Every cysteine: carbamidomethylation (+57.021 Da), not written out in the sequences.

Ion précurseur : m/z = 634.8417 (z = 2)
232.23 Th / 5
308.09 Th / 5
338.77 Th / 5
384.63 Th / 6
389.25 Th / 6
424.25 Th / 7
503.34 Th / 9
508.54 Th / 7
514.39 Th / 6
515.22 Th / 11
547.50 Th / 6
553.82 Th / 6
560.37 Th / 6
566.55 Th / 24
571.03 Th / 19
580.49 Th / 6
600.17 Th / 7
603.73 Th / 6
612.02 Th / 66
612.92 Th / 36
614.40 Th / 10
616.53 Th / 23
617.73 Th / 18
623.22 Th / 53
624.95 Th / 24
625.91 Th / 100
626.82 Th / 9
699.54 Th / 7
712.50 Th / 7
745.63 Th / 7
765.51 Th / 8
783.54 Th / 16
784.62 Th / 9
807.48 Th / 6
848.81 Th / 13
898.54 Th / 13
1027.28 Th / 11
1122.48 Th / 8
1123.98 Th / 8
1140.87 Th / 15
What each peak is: [(712.50, "y6+"), (783.54, "y7+"), (898.54, "y8+"), (514.39, "y9++"), (1140.87, "y10+"), (571.03, "y10++"), (1122.48, "b10+"), (765.51, "y7-H2O+"), (625.91, "p-H2O++"), (784.62, "y7+ M+1")]
First choice: KLEDAITETVK + a sodium ion in place of a proton (+21.982 Da) (site open) (90%)
Protein: Transcriptional coregulator SSA1 (M408DRAFT_14736, A0A0C2X286); Protein's organism: Serendipita vermifera; Measured neutral mass: 1267.669 Da

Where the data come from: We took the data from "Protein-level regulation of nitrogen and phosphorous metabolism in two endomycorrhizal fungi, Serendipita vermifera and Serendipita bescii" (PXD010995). Sample organism: Serendipita vermifera MAFF 305830. The sample: method: 2D LC-MS/MS, LTQ Orbitrap. Digested with trypsin. Expect fragment mass errors of up to 0.5 m/z.